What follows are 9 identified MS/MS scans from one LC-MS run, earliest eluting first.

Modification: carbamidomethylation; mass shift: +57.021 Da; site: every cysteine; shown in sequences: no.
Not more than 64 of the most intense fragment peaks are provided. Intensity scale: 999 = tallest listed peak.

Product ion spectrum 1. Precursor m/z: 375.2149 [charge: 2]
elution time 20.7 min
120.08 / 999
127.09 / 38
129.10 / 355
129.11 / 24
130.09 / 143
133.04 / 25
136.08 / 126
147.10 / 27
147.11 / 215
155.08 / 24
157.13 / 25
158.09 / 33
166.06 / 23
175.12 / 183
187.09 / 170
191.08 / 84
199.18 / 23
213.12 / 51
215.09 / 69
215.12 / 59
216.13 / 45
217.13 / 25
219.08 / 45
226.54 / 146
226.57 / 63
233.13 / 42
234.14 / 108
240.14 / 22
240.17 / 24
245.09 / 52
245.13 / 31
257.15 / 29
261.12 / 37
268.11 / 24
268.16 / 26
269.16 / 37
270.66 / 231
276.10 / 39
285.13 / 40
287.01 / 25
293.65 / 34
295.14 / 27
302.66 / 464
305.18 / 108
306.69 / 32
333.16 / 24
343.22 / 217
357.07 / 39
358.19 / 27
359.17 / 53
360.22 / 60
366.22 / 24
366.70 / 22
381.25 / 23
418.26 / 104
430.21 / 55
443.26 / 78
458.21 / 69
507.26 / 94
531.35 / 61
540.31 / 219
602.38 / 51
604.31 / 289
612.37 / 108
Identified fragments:
y1 +K	147.11
y2 +S	234.14
y3 +A	305.18
y4 +I	418.26
y5 +L	531.35
y6 +A	602.38
b2 +M[Oxidation]A	219.08
y1-18	129.10
y1-17	130.09
y2-18	216.13
b2-64	155.08
b3-64	268.16
b4-64	381.25
a2	191.08
prec-64(2+)	343.22
prec-17(2+)	366.70
Potential peptides: {"M[Oxidation]ALIASK": "90%", "M[Oxidation]ALLASK": "10%"}
Mass alone cannot separate the I and L versions.

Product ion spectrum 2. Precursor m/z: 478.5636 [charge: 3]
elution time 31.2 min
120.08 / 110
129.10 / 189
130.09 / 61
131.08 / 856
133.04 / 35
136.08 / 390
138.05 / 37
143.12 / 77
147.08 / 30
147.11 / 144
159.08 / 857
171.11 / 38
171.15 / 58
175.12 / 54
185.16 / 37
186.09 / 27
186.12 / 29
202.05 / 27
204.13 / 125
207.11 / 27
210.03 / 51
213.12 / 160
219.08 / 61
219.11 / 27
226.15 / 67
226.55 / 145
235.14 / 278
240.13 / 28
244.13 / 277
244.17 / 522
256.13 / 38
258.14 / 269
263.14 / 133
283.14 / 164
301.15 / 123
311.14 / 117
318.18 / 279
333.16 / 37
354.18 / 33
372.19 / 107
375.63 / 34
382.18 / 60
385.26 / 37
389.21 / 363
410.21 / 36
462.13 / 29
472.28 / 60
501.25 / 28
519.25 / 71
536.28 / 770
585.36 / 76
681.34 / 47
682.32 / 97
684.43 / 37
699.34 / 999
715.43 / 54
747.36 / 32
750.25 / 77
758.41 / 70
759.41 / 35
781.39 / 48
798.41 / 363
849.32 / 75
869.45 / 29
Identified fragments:
y1 +K	147.11
y2 +P	244.17
y4 +LD	472.28
y5 +I	585.36
y6 +V	684.43
b6	750.25
b6(2+)	375.63
b7 +V	849.32
y1-18	129.10
y1-17	130.09
y2-18	226.15
a1	133.04
Potential peptides: {"CKDCGEVILDPK": "90%"}

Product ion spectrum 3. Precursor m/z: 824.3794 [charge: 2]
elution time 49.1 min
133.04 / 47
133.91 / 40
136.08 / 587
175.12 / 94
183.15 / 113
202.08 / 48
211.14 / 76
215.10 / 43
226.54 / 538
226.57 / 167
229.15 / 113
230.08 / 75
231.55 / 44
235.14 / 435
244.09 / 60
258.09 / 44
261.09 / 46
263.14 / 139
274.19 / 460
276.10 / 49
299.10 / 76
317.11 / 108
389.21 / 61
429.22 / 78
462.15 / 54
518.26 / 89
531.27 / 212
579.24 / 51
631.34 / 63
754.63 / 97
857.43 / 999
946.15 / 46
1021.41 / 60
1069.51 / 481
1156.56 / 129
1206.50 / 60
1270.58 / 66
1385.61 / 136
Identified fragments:
y1 +R	175.12
y2 +V	274.19
y3 +D	389.21
y4 +E	518.26
y5 +I	631.34
y7 +PE	857.43
y7(2+)	429.22
y9 +PD	1069.51
y10 +S	1156.56
y11 +N	1270.58
y12 +D	1385.61
b2 +YV	263.14
b5 +DNS	579.24
a2	235.14
internal-NS	202.08
internal-DN	230.08
internal-DNS-18	299.10
internal-DNS	317.11
imm. Y	136.08
Potential peptides: {"YVDNSPDPEIEDVR": "99%"}

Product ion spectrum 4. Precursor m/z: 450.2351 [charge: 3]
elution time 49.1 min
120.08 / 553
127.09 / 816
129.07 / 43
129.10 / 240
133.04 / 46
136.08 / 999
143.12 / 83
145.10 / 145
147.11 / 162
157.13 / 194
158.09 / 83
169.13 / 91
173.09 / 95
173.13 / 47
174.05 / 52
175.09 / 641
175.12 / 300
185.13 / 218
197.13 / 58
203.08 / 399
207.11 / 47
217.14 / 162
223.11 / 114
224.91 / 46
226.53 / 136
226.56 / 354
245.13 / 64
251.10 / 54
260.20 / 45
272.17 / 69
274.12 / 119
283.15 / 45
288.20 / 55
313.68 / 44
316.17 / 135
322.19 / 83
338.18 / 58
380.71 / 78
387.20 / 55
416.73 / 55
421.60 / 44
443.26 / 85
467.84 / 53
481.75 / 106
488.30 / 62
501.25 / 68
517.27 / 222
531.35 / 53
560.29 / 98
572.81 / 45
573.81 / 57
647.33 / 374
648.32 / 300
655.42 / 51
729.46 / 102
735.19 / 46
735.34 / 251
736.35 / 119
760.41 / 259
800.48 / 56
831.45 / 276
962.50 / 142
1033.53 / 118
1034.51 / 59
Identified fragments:
y1 +K	147.11
y4 +CRP	560.29
y5 +S	647.33
y6 +L	760.41
y6(2+)	380.71
y7 +A	831.45
y8 +M	962.50
y8(2+)	481.75
y9 +A	1033.53
y9(2+)	517.27
y10(2+) +I	573.81
b2 +AM	203.08
b3 +I	316.17
b4 +A	387.20
y1-18	129.10
a2	175.09
internal-AMA	274.12
imm. C(cam)	133.04
Potential peptides: {"AMIAMALSCRPK": "99%"}

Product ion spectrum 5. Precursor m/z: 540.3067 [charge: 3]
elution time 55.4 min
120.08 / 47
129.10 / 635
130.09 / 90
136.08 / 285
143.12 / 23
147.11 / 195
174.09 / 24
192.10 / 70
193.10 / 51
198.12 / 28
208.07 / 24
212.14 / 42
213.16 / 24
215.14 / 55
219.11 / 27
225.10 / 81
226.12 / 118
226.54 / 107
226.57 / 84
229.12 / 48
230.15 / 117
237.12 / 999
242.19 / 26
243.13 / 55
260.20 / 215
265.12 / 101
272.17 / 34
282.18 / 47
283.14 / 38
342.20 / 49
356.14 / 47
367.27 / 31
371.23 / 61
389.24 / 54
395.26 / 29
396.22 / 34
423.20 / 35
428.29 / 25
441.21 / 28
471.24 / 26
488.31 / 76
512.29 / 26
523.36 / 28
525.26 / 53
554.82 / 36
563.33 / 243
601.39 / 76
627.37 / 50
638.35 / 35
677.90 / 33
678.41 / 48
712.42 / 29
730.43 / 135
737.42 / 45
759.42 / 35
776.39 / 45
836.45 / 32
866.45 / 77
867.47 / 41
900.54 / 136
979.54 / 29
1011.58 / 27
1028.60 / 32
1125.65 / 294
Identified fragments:
y1 +K	147.11
y2 +I	260.20
y3 +E	389.24
y4 +V	488.31
y5 +I	601.39
y6 +E	730.43
y8 +GI	900.54
y9 +Q	1028.60
y10 +P	1125.65
y10(2+)	563.33
y11(2+) +K	627.37
y12(2+) +T	677.90
b2 +TY	265.12
b7	776.39
y1-18	129.10
y1-17	130.09
y2-18	242.19
y3-18	371.23
y6-18	712.42
y9-17	1011.58
y10-17(2+)	554.82
a2	237.12
internal-PQ-28	198.12
internal-TK-18	212.14
internal-IV	213.16
internal-IE-28	215.14
internal-PQ	226.12
internal-VE	229.12
internal-TK	230.15
internal-IE	243.13
internal-PQG	283.14
internal-EIV	342.20
internal-PQGI	396.22
internal-EIVE	471.24
internal-PQGIE	525.26
internal-PQGIEI	638.35
imm. Y	136.08
y12(2+)+i	678.41
Potential peptides: {"TYTKPQGIEIVEIK": "99%"}

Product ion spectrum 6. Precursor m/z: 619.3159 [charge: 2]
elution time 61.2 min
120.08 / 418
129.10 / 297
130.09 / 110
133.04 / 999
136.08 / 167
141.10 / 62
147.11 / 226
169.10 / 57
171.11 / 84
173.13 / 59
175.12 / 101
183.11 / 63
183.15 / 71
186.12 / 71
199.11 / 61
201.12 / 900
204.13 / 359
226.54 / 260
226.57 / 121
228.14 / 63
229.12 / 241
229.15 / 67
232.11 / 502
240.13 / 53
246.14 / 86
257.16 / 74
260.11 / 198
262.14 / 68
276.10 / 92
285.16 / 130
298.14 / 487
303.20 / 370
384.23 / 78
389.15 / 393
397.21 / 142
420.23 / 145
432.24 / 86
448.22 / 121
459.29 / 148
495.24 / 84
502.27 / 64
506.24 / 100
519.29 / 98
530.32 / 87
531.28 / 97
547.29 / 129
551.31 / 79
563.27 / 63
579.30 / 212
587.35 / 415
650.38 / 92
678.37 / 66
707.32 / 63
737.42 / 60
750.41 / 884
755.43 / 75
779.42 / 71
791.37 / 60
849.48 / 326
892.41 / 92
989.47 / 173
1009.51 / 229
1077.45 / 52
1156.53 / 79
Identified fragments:
y1 +K	147.11
y2 +G	204.13
y3 +V	303.20
y5 +GV	459.29
y6 +A	530.32
y7 +G	587.35
y8 +Y	750.41
y9 +V	849.48
y10 +C	1009.51
b2 +DL	229.12
b3 +C	389.15
y1-18	129.10
y1-17	130.09
y2-18	186.12
a2	201.12
internal-AGV	228.14
internal-CV-28	232.11
internal-CV	260.11
internal-GAGV	285.16
imm. C(cam)	133.04
imm. Y	136.08
Potential peptides: {"DLCVYGAGVVGK": "99%"}
Probable second peptide in the scan: EKGVELVIPTDAVCAQK, 3+, precursor 619.66. Ions: y4 506.24, b7 755.43, y7 791.37, y8 892.41, y9 989.47

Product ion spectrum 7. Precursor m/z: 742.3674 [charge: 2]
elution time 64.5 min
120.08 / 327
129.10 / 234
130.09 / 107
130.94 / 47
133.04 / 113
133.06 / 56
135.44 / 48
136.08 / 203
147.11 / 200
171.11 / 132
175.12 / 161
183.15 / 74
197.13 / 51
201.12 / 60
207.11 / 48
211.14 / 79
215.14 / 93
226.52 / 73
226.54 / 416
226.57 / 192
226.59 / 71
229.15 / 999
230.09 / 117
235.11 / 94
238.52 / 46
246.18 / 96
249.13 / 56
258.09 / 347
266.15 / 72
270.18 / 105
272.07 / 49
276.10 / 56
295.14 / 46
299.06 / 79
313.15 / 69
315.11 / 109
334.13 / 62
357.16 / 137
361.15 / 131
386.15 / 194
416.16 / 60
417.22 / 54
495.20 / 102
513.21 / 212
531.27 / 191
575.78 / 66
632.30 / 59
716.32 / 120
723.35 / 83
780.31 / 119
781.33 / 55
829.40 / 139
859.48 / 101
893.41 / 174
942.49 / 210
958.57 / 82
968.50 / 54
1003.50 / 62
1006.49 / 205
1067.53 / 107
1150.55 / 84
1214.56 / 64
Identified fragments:
y1 +K	147.11
y2 +V	246.18
y9	1067.53
y10 +M[Oxidation]	1214.56
b3 +VGL	270.18
b4 +M[Oxidation]	417.22
b5 +N	531.27
y1-17	130.09
y2-17	229.15
a2	129.10
imm. F	120.08
Potential peptides: {"VGLM[Oxidation]NDM[Oxidation]ANFLVK": "90%"}

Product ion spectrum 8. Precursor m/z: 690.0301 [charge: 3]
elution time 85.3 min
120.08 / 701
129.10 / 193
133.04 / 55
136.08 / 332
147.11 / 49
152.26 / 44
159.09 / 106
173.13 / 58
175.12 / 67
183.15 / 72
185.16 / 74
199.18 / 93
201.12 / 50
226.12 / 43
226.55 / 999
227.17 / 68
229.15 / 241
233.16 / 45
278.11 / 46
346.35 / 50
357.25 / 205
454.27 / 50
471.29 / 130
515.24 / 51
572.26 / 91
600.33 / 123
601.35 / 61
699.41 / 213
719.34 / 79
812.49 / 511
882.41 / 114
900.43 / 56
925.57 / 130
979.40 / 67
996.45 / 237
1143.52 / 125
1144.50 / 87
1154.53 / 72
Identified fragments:
y1 +K	147.11
y3 +PI	357.25
y4 +N	471.29
y5 +E	600.33
y6 +V	699.41
y7 +I	812.49
y8 +I	925.57
b5	515.24
b7 +FG	719.34
b8 +Y	882.41
b9 +N	996.45
b10 +F	1143.52
b10(2+)	572.26
y1-18	129.10
y4-17	454.27
b9-17	979.40
internal-II-28	199.18
internal-II	227.17
internal-YN	278.11
imm. F	120.08
imm. Y	136.08
Potential peptides: {"KEEGAFGYNFIIVENPIK": "99%"}

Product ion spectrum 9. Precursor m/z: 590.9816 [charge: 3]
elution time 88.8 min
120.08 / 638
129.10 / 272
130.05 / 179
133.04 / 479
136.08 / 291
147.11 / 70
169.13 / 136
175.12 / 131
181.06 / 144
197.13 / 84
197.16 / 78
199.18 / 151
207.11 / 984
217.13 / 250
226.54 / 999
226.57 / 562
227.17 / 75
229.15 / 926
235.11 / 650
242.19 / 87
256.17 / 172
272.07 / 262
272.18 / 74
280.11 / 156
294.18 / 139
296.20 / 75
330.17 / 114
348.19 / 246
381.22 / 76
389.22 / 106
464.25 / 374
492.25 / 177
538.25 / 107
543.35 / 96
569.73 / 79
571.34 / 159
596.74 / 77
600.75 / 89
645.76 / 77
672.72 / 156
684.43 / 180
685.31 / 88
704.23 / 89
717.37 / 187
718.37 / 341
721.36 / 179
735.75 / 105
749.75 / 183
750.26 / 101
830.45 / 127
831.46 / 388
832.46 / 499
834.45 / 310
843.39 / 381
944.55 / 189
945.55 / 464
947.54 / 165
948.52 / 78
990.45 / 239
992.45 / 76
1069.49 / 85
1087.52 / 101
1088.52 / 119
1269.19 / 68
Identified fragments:
y1 +K	147.11
y2 +F	294.18
y4 +DE	538.25
y5 +F	685.31
y7 +GT	843.39
y8 +F	990.45
y9 +P	1087.52
b2 +LK	242.19
b5 +ESL	571.34
b6 +L	684.43
y1-18	129.10
y9-18	1069.49
a5	543.35
imm. F	120.08
y9+i	1088.52
Potential peptides: {"LKESLLPFGTFDEFK": "99%"}

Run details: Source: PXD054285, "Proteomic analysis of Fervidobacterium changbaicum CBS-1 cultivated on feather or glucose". In terms of species, the sample is from Fervidobacterium changbaicum. Experimental condition: strain: CBS-1; genome: CP026721. The digesting enzyme was trypsin. The instrument used was Orbitrap Exploris 480.